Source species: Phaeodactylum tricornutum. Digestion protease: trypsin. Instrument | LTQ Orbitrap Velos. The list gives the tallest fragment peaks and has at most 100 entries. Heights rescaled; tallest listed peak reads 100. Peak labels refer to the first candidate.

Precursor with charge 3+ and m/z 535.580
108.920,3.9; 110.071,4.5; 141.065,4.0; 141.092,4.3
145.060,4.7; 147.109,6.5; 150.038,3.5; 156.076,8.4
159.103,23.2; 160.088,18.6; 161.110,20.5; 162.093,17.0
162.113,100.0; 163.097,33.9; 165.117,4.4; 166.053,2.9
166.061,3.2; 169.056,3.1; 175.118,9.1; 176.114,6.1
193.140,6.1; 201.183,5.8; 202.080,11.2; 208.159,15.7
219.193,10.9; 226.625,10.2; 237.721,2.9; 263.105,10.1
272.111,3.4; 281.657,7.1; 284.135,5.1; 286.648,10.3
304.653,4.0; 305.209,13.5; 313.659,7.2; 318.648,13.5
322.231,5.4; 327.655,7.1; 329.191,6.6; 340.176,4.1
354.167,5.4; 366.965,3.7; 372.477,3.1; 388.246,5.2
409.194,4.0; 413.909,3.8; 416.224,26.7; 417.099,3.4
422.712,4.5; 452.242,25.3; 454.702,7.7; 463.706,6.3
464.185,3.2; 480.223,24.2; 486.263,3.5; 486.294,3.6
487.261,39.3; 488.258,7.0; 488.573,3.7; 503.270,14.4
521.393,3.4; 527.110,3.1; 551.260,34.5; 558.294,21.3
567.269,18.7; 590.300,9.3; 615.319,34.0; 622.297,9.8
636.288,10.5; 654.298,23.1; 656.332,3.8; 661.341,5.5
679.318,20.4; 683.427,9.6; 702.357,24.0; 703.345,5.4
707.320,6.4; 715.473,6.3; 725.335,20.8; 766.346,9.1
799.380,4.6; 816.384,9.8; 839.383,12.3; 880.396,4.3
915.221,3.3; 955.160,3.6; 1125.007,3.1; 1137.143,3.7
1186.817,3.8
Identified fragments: y5-CH4SO = 487.261, y5 = 551.260, y7-CH4SO = 615.319, y4-CH4SO = 416.224, b1 = 452.242, y4 = 480.223, b3 = 654.298, y6-CH4SO = 558.294, b4 = 725.335, y7 = 679.318, b2 = 567.269, tag ion = 305.209, b5 = 839.383, b3-H2O = 636.288, y6 = 622.297, y1 = 175.118, y8 = 766.346, y3-CH4SO = 329.191, b4-H2O = 707.320, b4-CH4SO = 661.341, y9 = 880.396
Candidates:
1) [+304.2054]-M[+15.9949]DSANSGAASAM[+15.9949]R (0.99)
PTMs: an iTRAQ 8-plex tag on the N-terminus, oxidation on M1 and oxidation on M12; Formula: C54[13C]7H105N20[15N]O25S2; Share of listed intensity explained: 39%; Backbone bonds with an ion: 10 of 12; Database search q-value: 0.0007; Protein: Uncharacterized protein (PTTT1_LOCUS54551, A0A8J9X7T0); Neutral mass: 1603.718 Da